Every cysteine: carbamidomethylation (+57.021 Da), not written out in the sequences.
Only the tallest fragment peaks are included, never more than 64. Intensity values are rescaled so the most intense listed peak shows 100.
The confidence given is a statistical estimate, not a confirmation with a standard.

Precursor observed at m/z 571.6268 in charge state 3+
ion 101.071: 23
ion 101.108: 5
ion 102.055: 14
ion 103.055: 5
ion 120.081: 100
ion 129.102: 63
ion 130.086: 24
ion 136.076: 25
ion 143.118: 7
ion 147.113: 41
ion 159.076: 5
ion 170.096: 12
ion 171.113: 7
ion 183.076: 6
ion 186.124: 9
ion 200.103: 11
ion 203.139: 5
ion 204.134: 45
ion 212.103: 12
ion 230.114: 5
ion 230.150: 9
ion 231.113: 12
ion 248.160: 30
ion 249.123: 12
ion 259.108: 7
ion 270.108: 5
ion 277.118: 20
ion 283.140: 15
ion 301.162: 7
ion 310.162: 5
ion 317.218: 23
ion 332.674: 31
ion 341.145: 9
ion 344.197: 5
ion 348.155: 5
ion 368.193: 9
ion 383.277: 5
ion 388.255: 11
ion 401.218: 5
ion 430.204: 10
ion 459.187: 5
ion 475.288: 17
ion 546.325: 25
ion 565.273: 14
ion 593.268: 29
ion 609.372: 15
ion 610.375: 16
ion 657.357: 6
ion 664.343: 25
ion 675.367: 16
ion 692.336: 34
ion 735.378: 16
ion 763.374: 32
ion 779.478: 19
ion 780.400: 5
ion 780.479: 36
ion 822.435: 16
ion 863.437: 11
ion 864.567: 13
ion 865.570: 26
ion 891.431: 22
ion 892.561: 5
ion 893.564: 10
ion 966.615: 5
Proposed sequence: SGREYVAQFEASALGK (prob. 0.99)
Calculated monoisotopic mass: 1711.8529 Da | Matched intensity: 70% | Cleavages seen: 13 of 15 | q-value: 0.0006 | Neutral mass: 1711.859 Da | Residues the ladder does not order: S1-R3
Annotated peaks:
ion	m/z
Imm-F	120.081
y1-H2O	129.102
y2	204.134
y1	147.113
b6	692.336
b7	763.374
b5	593.268
y6	546.325
Imm-Y	136.076
a6	664.343
y1-NH3	130.086
Imm-Q	101.071
y3	317.218
b8	891.431
internal FE	277.118
y5	475.288
y8	822.435
y7	675.367
a7	735.378
a5	565.273
Imm-E	102.055
internal FE-CO	249.123
internal ASA-H2O	212.103
y4	388.255
internal AQ	200.103
a8	863.437
b4	430.204
y2-H2O	186.124
internal VA	171.113
internal VA-CO	143.118
internal FE-H2O	259.108
b3	301.162
y7-H2O	657.357
internal ASA	230.114
internal FEA	348.155
internal AS	159.076
Imm-K	101.108

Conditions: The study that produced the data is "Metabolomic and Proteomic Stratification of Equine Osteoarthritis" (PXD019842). The sample originates from Equus caballus. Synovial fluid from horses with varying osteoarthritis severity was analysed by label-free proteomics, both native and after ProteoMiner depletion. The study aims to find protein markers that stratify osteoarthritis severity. Recorded for this sample: material: synovial fluid; extract: ProteoMiner depleted. For digestion, trypsin was used. Tandem mass spectra were obtained on Q Exactive.